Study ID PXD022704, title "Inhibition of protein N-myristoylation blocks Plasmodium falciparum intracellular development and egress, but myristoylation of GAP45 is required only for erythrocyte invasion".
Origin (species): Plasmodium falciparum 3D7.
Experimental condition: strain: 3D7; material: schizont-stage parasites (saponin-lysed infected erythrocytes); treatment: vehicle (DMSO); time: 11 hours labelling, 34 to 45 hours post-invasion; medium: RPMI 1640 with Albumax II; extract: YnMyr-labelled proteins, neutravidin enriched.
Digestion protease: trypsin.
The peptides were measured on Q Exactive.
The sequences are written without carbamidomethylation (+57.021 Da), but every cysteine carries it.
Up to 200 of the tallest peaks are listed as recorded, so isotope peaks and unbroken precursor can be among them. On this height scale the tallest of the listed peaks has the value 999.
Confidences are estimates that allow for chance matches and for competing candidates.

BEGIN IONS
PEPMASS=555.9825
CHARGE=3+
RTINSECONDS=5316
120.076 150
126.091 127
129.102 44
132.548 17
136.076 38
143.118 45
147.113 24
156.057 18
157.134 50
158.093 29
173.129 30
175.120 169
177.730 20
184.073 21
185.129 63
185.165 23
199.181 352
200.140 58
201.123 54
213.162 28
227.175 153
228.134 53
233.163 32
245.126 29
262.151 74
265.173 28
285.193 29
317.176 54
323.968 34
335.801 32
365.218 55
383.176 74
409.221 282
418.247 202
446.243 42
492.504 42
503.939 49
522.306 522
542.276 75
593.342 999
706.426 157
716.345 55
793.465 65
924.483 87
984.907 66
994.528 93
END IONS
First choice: IIAGFGLGGSSIALFSR - firm, 99%
Mods: none
Elemental formula: C77H124N20O21
Calculated mass: 1664.9250 Da
Precursor error: +0.4 ppm
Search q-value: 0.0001
Order not shown by the fragments: A3-L7, G8-S10
Fragment matches: 175.120: y1, 262.151: y2, 409.221: y3, 522.306: y4, 593.342: y5, 706.426: y6, 793.465: y7, 994.528: y10, 227.175: b2, 158.093: y1-NH3, 245.126: y2-NH3, 199.181: a2, 157.134: int(IA-CO), 173.129: int(SI-CO), 185.129: int(IA), 201.123: int(SI), 228.134: int(GLG)